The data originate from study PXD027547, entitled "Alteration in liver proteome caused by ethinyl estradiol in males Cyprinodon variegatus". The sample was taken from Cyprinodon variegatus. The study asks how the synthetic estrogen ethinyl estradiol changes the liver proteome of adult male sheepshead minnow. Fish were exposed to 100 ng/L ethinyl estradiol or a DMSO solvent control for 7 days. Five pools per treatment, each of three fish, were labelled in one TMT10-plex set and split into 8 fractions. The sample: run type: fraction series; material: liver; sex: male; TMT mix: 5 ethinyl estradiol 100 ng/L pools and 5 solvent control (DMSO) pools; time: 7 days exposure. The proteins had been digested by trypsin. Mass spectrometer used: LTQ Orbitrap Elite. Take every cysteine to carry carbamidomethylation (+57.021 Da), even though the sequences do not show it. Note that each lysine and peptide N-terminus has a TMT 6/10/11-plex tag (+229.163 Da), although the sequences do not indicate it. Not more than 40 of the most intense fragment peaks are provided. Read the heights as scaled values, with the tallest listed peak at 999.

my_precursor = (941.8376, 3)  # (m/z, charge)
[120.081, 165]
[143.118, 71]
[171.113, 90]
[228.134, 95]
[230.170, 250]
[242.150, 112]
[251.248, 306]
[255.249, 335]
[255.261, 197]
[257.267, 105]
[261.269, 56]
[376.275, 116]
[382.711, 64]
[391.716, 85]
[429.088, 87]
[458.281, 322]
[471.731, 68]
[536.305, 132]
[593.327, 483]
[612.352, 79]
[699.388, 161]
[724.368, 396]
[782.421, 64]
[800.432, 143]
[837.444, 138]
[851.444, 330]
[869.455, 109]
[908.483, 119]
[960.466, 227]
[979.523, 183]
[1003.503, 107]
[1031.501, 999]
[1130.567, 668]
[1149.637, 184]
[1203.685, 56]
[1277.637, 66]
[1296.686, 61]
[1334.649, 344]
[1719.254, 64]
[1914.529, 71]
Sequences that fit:
  VEPGSTCAVFGLGAVGLAAIMGCK (prob. 99%)
Calculated monoisotopic mass: 2822.4899 Da; Explained intensity: 74%; Taxon: Cyprinodon variegatus; Precursor neutral mass: 2822.491 Da; Order taken from the database: V1-E2, P3-G4, L12-V15, G16-L17
Assigned peaks: 376.28 = y1, 536.31 = y2, 593.33 = y3, 724.37 = y4, 837.44 = y5, 908.48 = y6, 979.52 = y7, 1149.64 = y9, 458.28 = b2, 612.35 = b4, 699.39 = b5, 800.43 = b6, 960.47 = b7, 1031.50 = b8, 1130.57 = b9, 1277.64 = b10, 1334.65 = b11, 782.42 = b6-H2O, 1003.50 = a8, 143.12 = int(AV-CO), 171.11 = int(AV), 228.13 = int(GLG), 242.15 = int(LGA), 120.08 = immonium F, 230.17 = cleaved tag